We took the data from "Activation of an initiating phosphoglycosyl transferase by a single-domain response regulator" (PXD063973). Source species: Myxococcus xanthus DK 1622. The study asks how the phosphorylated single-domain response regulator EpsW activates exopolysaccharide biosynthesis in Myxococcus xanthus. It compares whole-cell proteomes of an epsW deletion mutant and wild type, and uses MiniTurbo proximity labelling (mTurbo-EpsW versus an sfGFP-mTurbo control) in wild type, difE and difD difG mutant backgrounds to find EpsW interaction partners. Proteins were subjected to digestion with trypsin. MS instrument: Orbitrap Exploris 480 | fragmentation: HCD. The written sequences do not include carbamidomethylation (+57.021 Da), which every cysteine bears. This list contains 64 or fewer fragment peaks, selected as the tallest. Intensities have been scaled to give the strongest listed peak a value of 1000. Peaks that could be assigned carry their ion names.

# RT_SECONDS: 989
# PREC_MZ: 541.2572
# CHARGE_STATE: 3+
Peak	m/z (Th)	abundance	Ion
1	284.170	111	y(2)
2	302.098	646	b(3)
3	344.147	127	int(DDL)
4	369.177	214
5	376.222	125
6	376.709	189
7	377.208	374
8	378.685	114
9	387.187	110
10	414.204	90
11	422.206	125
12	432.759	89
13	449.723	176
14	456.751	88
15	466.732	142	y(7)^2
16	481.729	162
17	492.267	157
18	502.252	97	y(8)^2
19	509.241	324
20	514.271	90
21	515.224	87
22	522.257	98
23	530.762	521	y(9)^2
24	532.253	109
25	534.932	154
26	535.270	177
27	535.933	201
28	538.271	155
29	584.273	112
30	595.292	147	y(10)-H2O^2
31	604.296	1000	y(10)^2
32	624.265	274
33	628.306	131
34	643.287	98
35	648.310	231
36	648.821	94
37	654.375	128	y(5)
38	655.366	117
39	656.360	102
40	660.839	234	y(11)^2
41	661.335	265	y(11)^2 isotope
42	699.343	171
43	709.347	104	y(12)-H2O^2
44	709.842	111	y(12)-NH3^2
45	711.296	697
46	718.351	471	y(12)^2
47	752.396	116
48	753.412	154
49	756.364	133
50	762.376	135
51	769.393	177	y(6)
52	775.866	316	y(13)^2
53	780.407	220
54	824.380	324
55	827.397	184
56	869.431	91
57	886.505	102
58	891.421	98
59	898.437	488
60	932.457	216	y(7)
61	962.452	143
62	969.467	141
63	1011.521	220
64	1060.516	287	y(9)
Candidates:
1. ADDLFGAYDKNQHK | 99%
Modifications: none; Monoisotopic mass: 1620.7532 Da; Protein's organism: Myxococcus xanthus; Observed mass: 1620.750 Da; Stretches of unproven order: K10-Q12, H13-K14